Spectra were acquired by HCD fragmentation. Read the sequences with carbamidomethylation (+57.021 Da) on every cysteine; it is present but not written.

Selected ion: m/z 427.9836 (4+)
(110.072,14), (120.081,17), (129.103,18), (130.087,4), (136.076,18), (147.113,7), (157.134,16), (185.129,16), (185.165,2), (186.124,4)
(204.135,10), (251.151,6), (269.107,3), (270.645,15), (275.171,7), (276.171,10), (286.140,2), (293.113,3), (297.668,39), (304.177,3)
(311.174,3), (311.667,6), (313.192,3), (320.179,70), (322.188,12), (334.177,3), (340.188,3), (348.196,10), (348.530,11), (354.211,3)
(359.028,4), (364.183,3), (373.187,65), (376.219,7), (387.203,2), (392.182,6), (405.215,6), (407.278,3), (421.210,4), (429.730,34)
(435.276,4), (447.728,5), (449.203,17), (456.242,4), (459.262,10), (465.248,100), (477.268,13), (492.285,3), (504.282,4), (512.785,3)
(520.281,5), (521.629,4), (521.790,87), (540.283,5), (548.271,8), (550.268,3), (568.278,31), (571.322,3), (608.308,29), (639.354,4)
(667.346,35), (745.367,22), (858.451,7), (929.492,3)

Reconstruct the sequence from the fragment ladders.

Precursor neutral mass is 1707.905 Da (m/z 427.9836, charge state 4+).

y-ion series, C-terminus onward, starting at 19.018 (water plus a proton):
y1 147.113: +128.095 = K
y2 204.135: +57.022 = G
y3 275.171: +71.036 = A
y4 376.219: +101.048 = T
y5 477.268: +101.049 = T
y6 608.308: +131.040 = M
y7 745.367: +137.059 = H
y8 858.451: +113.084 = L/I
y9 929.492: +71.041 = A
Intact peptide (MH+) less the final y ion: 779.42 = a gap, not read here

b series from the N-terminal end, starting value H+ (1.007):
b2 276.171: +275.164 = a gap that may be F + K (this step gives no order)
b3 405.215: +129.044 = E
b4 568.278: +163.063 = Y
b5 667.346: +99.068 = V

Across the two ladders, b 667.346 to the complement of y 929.492: 113.08 = L/I

Result: <275.164>EYVLALHMTTAGK, incomplete where a mass is shown. Any L could be I.

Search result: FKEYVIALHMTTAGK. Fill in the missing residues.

Gap 275.164 -> FK (275.163)
Calculated mass 1707.902 Da; observed 1707.905 Da.

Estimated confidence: almost certain, 99%
Matched peaks:
y1 147.113
y2 204.135
y3 275.171
y4 376.219
y5 477.268
y6 608.308
y7 745.367
y7^2+ 373.187
y8 858.451
y8^2+ 429.730
y9 929.492
y9^2+ 465.248
y10^2+ 521.790
y10^3+ 348.196
y11^2+ 571.322
b2 276.171
b3 405.215
b4 568.278
b5 667.346
b5^2+ 334.177
y1-18 129.103
y1-17 130.087
y2-18 186.124
y5-18 459.262
y7-18^2+ 364.183
y9-18^2+ 456.242
y10-18^2+ 512.785
b3-18 387.203
b4-18 550.268
a4 540.283
a5 639.354
internal IA-28 157.134
internal IA 185.129
internal LH 251.151
internal HM 269.107
internal EY 293.113
internal ALH 322.188
internal EYV 392.182
internal KEY 421.210
internal KEYV 520.281
immonium H 110.072
immonium F 120.081
immonium Y 136.076
y10^3+ isotope 348.530